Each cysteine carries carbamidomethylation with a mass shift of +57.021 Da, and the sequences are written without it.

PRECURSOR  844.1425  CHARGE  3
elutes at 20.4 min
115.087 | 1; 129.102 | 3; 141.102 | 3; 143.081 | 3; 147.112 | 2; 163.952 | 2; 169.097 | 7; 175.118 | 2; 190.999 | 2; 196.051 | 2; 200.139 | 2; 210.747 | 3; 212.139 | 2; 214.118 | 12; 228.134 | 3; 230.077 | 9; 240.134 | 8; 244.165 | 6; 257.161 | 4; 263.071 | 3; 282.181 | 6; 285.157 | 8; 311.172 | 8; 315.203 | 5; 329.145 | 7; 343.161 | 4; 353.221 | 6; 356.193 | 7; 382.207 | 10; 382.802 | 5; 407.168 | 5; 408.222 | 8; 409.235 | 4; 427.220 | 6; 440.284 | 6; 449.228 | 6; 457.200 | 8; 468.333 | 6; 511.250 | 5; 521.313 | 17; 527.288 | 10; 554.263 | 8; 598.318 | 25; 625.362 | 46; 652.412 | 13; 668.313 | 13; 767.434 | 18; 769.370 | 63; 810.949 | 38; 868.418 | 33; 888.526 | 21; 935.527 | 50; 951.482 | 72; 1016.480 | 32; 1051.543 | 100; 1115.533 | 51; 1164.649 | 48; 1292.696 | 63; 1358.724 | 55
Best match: AAAAPAPLAAKPAAPAPASPAAAPAAAAPK
Conf.: 0.90
Mods: none
Elemental formula: C115H188N32O32
Calculated monoisotopic mass: 2529.4067 Da
Error: -0.4 ppm
Neutral mass: 2529.406 Da
Peaks accounted for: 147.112 (y1) | 244.165 (y2) | 315.203 (y3) | 625.362 (y7) | 767.434 (y9) | 935.527 (y11) | 1358.724 (y16) | 143.081 (b2) | 214.118 (b3) | 285.157 (b4) | 382.207 (b5) | 129.102 (y1-H2O) | 115.087 (a2) | 257.161 (a4) | 240.134 (internal-AAP) | 282.181 (internal-APL) | 311.172 (internal-AAAP) | 408.222 (internal-PAAPA)

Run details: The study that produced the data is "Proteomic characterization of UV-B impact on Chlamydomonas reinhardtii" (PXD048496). The sample comes from Chlamydomonas reinhardtii. Recorded for this sample: material: cells, membrane-enriched pellet; treatment: control (UV-B blocked); time: 16 h; medium: High Salt Medium. Proteolysis was carried out with trypsin. The data come from Q Exactive HF.